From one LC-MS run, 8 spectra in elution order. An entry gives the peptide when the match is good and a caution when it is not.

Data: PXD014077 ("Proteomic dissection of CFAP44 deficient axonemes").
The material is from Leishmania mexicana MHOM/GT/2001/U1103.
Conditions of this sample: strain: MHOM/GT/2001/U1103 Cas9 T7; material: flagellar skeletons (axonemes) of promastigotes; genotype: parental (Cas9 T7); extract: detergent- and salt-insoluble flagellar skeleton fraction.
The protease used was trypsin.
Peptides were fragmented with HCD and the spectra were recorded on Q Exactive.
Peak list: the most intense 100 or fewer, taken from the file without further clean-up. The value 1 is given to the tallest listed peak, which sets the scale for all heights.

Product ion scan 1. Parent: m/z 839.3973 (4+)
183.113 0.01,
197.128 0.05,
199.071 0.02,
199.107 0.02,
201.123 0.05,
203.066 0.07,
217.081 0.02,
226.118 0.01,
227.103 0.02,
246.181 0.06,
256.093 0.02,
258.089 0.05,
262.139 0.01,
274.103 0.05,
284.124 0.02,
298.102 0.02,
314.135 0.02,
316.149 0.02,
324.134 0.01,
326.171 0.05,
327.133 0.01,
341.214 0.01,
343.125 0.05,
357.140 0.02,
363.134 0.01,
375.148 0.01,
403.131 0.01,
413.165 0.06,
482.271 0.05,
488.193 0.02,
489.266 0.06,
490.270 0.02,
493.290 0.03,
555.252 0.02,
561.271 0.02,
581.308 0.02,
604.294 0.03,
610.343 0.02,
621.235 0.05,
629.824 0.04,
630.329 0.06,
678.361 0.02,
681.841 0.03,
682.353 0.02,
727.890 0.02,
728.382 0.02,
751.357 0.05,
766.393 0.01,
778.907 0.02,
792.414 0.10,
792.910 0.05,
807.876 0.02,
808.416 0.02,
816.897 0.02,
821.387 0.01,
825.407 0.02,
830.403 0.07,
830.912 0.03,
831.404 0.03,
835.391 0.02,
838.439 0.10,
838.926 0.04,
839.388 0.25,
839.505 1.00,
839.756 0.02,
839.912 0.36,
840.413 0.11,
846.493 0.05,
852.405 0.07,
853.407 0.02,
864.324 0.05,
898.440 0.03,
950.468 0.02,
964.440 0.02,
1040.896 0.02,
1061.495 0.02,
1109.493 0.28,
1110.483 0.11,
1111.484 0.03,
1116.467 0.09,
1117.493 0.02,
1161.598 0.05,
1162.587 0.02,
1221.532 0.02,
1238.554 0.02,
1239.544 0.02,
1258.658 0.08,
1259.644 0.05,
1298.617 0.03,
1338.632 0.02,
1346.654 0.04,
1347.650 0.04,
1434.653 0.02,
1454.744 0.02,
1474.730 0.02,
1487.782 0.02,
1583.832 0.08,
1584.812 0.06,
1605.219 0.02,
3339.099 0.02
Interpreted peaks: 246.18 = y2; 256.09 = ASD-H2O internal; 274.10 = ASD internal; 284.12 = PEG internal; 314.14 = SEP internal; 326.17 = EPV internal; 357.14 = b4-H2O; 375.15 = b4; 413.17 = PEGE internal; 489.27 = y4; 490.27 = y4 isotope; 493.29 = PPAAR internal; 555.25 = y9++; 604.29 = y5; 621.24 = PC[+57.0215]TFD internal; 751.36 = y6; 835.39 = y7-NH3; 852.41 = y7; 853.41 = y7 isotope; 1109.49 = y9; 1346.65 = y24++; 1434.65 = y12
Call: TASDASEPPAARPQKPEGEPVEPC[+57.0215]TFDNEVK isolated at M+1 - 0.90
Observed mass: 3353.560 Da (M+1 peak)

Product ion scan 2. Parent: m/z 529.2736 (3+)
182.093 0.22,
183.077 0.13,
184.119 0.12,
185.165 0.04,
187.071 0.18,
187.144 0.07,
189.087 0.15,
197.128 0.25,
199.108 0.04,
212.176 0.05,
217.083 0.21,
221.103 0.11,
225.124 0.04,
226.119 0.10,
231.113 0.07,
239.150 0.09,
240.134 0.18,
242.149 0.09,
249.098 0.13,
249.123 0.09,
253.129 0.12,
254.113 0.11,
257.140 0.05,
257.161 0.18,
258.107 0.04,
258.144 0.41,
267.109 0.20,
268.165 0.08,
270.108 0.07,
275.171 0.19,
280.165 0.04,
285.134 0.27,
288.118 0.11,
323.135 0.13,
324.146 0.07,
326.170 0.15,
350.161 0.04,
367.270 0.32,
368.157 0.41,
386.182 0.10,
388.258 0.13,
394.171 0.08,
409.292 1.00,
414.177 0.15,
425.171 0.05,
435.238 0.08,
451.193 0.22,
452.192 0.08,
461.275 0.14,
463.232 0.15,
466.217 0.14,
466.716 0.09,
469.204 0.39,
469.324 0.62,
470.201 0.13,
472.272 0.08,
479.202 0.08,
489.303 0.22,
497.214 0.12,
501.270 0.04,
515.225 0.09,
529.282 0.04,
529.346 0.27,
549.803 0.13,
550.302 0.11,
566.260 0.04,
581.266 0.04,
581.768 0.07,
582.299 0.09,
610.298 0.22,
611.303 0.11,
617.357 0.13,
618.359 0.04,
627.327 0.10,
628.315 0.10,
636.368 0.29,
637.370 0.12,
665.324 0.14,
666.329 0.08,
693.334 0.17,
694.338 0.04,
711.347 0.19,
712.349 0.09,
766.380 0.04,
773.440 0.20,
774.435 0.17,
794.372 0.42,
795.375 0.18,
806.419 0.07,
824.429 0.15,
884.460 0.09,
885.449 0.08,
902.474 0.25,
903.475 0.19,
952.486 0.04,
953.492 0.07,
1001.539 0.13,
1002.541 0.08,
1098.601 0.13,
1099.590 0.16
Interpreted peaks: 182.09 = b2-H2O; 183.08 = b2-NH3; 253.13 = b3-H2O; 254.11 = b3-NH3; 257.16 = y2-H2O; 258.11 = AAD internal; 258.14 = y2-NH3; 270.11 = ADT-H2O internal; 275.17 = y2; 288.12 = ADT internal; 326.17 = PVE internal; 368.16 = b4-H2O; 386.18 = HFT internal; 388.26 = y3; 414.18 = EHF internal; 463.23 = PVEH internal; 466.22 = b9-H2O++; 466.72 = b9-H2O++ isotope; 469.20 = b5-H2O; 472.27 = y4-NH3; 489.30 = y4; 501.27 = y8++; 515.23 = EHFT internal; 549.80 = y9++; 550.30 = y9++ isotope; 566.26 = b6-H2O; 610.30 = PVEHF internal; 611.30 = PVEHF internal isotope; 636.37 = y5; 637.37 = y5 isotope; 665.32 = b7-H2O; 666.33 = b7-H2O isotope; 711.35 = b13-NH3++; 773.44 = y6; 794.37 = b8-H2O; 795.38 = b8-H2O isotope; 884.46 = y7-H2O; 885.45 = y7-NH3; 902.47 = y7; 903.48 = y7 isotope; 1001.54 = y8; 1002.54 = y8 isotope; 1098.60 = y9
Call: QAADTPVEHFTLQK isolated at M+1 - 0.99
Observed mass: 1584.799 Da (M+1 peak)

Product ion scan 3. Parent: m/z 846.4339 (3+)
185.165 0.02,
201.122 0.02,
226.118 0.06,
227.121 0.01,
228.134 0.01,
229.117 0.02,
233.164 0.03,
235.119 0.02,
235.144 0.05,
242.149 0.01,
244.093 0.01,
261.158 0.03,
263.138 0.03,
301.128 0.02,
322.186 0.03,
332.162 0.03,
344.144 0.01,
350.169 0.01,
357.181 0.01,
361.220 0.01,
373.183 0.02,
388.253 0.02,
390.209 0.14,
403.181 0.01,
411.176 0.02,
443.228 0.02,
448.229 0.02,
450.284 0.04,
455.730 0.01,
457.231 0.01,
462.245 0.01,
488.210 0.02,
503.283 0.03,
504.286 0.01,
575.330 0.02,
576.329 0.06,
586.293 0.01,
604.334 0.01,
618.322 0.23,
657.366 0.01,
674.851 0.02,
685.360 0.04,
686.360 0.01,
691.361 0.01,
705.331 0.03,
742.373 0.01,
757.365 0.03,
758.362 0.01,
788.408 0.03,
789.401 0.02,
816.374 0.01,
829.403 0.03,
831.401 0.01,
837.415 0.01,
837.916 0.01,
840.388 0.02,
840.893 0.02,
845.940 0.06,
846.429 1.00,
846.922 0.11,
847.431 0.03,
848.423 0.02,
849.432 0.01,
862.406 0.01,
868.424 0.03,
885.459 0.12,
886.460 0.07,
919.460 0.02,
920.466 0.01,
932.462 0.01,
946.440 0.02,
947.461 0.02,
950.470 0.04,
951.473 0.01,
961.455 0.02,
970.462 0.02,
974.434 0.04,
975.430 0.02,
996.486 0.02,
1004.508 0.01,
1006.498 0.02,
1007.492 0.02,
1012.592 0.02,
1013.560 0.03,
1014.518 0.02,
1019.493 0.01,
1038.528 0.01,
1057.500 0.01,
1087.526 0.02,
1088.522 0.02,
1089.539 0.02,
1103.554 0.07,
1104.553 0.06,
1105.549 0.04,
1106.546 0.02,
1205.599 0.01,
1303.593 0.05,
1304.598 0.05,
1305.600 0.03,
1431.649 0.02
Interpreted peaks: 235.14 = a2; 263.14 = b2; 332.16 = b3-H2O; 350.17 = b3; 443.23 = y7++; 576.33 = y4; 691.36 = y5; 788.41 = y6; 868.42 = y7-NH3; 885.46 = y7; 886.46 = y7 isotope; 996.49 = y8-NH3; 1038.53 = b9
Call: VYSVQPHNLNELQQPPDSWRK isolated at M+2 - 0.80 / none of these - 0.20
Observed mass: 2536.280 Da (M+2 peak)

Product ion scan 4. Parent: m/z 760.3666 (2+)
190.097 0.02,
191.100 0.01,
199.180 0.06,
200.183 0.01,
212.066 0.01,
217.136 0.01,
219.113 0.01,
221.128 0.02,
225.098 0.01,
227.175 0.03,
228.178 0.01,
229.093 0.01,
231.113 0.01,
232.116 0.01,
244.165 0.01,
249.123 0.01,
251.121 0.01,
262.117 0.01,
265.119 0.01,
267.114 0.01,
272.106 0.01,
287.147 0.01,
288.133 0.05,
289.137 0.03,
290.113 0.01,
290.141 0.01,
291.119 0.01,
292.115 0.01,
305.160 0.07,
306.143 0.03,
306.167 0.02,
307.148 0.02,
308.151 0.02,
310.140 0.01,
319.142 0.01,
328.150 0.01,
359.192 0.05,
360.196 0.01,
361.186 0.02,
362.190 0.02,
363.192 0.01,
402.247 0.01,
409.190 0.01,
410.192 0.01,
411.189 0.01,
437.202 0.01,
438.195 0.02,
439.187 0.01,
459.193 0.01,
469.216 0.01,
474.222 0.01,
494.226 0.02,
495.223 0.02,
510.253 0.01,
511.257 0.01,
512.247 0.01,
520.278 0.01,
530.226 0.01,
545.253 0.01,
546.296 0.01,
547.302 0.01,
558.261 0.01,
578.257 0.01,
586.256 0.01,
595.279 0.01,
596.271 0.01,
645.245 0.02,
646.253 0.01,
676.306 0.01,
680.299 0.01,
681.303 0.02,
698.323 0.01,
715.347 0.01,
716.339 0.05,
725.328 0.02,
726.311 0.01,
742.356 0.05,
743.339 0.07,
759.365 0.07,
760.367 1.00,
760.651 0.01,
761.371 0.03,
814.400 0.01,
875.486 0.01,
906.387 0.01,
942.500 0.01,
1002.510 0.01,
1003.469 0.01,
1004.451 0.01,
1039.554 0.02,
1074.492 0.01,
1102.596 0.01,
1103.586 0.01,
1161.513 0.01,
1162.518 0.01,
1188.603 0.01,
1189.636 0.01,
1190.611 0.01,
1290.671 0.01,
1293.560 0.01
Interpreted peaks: 199.18 = a2; 200.18 = a2 isotope; 227.18 = b2; 228.18 = b2 isotope; 359.19 = y3; 360.20 = y3 isotope; 474.22 = y4; 545.25 = y5; 676.31 = y6; 906.39 = y8; 1074.49 = y10; 1161.51 = y11; 1162.52 = y11 isotope
Call: IIMSAPTEMADPDK isolated at M+1 - 0.95
Observed mass: 1518.719 Da (M+1 peak)

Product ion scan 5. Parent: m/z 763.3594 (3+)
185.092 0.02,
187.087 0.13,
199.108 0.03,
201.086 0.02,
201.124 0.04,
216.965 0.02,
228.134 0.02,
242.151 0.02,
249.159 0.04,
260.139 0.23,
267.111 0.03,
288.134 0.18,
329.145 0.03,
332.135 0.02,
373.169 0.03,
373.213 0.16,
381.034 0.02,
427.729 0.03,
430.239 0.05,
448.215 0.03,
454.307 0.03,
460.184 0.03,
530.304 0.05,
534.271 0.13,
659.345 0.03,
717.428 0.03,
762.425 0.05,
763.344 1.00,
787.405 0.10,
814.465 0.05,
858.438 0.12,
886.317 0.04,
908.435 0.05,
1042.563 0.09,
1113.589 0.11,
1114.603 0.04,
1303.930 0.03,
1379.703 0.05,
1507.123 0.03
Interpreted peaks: 201.09 = AE internal; 228.13 = IN internal; 260.14 = a2; 288.13 = b2; 329.15 = AEQ internal; 460.18 = MAEQ internal; 530.30 = y4; 659.35 = y5; 787.41 = y6; 858.44 = y7; 1042.56 = y9; 1379.70 = y12
Call: TWMAEQC[+57.0215]HEAALAQEINQR isolated at M+2 - 0.90
Observed mass: 2287.056 Da (M+2 peak)

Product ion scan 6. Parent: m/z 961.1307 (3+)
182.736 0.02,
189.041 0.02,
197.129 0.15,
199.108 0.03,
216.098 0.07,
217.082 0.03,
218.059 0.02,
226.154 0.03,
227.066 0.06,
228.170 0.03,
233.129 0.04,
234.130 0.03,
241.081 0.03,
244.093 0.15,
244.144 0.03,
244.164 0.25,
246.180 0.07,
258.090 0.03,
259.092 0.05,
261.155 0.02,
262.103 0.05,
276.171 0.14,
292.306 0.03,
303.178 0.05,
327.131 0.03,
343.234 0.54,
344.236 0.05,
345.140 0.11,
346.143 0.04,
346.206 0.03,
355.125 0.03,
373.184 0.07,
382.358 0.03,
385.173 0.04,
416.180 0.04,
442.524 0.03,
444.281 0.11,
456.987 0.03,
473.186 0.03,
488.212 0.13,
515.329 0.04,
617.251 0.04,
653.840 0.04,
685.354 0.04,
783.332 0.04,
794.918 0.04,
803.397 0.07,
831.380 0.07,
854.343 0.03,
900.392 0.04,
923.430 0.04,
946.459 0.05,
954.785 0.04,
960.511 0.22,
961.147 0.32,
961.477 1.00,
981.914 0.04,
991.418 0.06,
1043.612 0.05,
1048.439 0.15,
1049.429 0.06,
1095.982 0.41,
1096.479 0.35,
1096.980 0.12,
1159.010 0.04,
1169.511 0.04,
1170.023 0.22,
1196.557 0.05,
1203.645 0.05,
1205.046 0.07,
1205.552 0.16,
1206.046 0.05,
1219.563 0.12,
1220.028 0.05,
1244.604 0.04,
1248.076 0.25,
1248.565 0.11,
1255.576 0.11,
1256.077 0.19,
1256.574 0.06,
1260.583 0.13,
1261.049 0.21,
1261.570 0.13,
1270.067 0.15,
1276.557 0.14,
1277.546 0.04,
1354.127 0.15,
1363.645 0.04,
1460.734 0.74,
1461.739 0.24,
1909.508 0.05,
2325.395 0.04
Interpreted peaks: 217.08 = b2; 228.17 = y2-H2O; 246.18 = y2; 327.13 = ESQ-H2O internal; 343.23 = y3; 344.24 = y3 isotope; 345.14 = ESQ internal; 346.14 = ESQ internal isotope; 373.18 = b3; 444.28 = y4; 488.21 = b4; 617.25 = b5; 831.38 = b7; 954.79 = p-H2O+++; 981.91 = b17++; 991.42 = b8; 1048.44 = b9; 1095.98 = b19++; 1096.48 = b19++ isotope; 1096.98 = b19++ 2nd isotope; 1169.51 = b20++; 1260.58 = b22-H2O++; 1261.05 = b22-NH3++; 1276.56 = b11
Call: SERDETIC[+57.0215]GVESQEGERLDFVTPVK isolated at M+1 - 0.99
Observed mass: 2880.370 Da (M+1 peak)

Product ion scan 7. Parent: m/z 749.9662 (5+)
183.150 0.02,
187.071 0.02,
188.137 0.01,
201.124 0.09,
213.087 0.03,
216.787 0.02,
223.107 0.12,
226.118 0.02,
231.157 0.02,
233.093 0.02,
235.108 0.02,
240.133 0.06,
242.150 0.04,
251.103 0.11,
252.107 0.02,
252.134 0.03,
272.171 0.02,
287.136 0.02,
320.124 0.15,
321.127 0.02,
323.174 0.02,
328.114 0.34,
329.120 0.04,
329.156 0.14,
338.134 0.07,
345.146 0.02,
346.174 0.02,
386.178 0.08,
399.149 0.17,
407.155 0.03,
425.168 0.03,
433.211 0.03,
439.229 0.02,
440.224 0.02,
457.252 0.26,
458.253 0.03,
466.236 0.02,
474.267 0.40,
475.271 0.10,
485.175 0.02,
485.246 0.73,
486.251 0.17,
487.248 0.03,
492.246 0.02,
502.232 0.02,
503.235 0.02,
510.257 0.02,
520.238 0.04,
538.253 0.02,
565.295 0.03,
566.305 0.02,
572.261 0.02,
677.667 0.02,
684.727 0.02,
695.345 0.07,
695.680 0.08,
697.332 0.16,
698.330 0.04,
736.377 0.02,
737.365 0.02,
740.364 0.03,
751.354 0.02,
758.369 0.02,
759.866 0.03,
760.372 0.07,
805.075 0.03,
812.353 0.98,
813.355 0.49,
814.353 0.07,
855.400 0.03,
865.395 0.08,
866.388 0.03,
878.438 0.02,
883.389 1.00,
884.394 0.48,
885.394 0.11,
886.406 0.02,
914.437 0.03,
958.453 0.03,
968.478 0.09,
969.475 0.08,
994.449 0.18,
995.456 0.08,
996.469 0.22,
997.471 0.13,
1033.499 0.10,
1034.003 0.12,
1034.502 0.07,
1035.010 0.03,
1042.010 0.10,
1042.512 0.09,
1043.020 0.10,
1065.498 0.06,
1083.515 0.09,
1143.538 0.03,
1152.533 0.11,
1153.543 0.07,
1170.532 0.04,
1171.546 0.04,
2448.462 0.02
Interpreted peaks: 187.07 = DA internal; 201.12 = LS internal; 213.09 = PD internal; 223.11 = SY-CO internal; 226.12 = QP internal; 233.09 = SY-H2O internal; 240.13 = PAA internal; 242.15 = LQ internal; 251.10 = SY internal; 252.11 = SY internal isotope; 287.14 = y2-NH3; 320.12 = SSY-H2O internal; 321.13 = SSY-H2O internal isotope; 328.11 = PDD internal; 329.12 = PDD internal isotope; 329.16 = b3; 338.13 = SSY internal; 386.18 = b4; 399.15 = PDDA internal; 425.17 = SSYS internal; 433.21 = y7++; 457.25 = a5; 458.25 = a5 isotope; 474.27 = y4; 475.27 = y4 isotope; 485.25 = b5; 486.25 = b5 isotope; 492.25 = YSLQ internal; 565.30 = PAAPLD internal; 572.26 = y5-NH3; 697.33 = b7; 698.33 = b7 isotope; 759.87 = y12++; 760.37 = y12++ isotope; 812.35 = b8; 813.36 = b8 isotope; 814.35 = b8 2nd isotope; 855.40 = a9; 865.40 = y7; 883.39 = b9; 884.39 = b9 isotope; 885.39 = b9 2nd isotope; 968.48 = a10; 969.48 = a10 isotope; 994.45 = y8; 995.46 = y8 isotope; 996.47 = b10; 997.47 = b10 isotope; 1033.50 = y18-NH3++; 1034.00 = y18-NH3++ isotope; 1034.50 = y18-NH3++ 2nd isotope; 1035.01 = y18-NH3++ 3rd isotope; 1042.01 = y18++; 1042.51 = y18++ isotope; 1043.02 = y18++ 2nd isotope; 1065.50 = b11-H2O; 1083.52 = b11; 1152.53 = b12-H2O; 1153.54 = b12-H2O isotope; 1170.53 = b12
Call: RGDGVPDDALSSYSLQPAAPLDRPRDEEFDAVER isolated at M+2 - 0.90
Observed mass: 3744.795 Da (M+2 peak)

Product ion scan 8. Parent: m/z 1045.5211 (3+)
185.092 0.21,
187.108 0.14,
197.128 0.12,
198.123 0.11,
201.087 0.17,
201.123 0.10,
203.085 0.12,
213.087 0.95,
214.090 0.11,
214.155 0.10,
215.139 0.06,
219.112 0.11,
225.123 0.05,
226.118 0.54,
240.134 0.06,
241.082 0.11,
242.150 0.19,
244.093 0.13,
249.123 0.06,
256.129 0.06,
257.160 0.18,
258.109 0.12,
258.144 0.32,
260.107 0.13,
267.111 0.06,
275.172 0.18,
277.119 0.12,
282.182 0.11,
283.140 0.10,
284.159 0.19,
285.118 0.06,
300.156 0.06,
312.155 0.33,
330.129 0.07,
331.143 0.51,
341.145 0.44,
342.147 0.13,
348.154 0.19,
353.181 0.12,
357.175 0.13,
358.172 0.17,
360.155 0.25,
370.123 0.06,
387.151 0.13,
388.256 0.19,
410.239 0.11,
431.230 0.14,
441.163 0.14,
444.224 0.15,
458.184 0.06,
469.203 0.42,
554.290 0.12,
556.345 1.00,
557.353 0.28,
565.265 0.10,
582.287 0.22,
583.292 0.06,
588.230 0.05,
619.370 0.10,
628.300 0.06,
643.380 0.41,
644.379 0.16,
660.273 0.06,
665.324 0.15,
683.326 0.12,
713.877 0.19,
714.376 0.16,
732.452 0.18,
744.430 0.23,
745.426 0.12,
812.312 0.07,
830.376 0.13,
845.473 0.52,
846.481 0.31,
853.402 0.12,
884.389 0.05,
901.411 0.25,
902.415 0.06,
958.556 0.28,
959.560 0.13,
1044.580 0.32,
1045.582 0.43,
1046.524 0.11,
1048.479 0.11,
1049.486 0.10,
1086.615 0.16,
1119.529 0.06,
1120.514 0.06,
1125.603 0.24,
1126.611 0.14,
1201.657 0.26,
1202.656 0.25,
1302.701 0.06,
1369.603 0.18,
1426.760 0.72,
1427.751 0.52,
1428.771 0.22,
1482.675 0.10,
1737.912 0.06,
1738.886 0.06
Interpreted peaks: 203.09 = b2; 256.13 = SPA internal; 257.16 = y2-H2O; 258.14 = y2-NH3; 275.17 = y2; 282.18 = PAL internal; 312.16 = PDV internal; 330.13 = EEA internal; 331.14 = b3; 341.15 = PQD internal; 342.15 = PQD internal isotope; 348.15 = EAF internal; 357.18 = DQL internal; 360.16 = FPD internal; 387.15 = QEE internal; 388.26 = y3; 410.24 = PALQ internal; 444.22 = b4; 469.20 = PQDQ internal; 556.35 = y5; 557.35 = y5 isotope; 582.29 = PQDQL internal; 583.29 = PQDQL internal isotope; 643.38 = y6; 644.38 = y6 isotope; 683.33 = b6-H2O; 713.88 = y13++; 714.38 = y13++ isotope; 744.43 = y7; 745.43 = y7 isotope; 830.38 = b7; 845.47 = y8; 846.48 = y8 isotope; 884.39 = b8-NH3; 901.41 = b8; 902.42 = b8 isotope; 958.56 = y9; 959.56 = y9 isotope; 1048.48 = b9; 1049.49 = b9 isotope; 1086.62 = y10; 1119.53 = b10; 1201.66 = y11; 1202.66 = y11 isotope; 1426.76 = y13; 1427.75 = y13 isotope; 1737.91 = y16
Call: AMQIQEEAFAEFPDVPQDQLTTSPALQK isolated at M+2 - 0.99
Observed mass: 3133.541 Da (M+2 peak)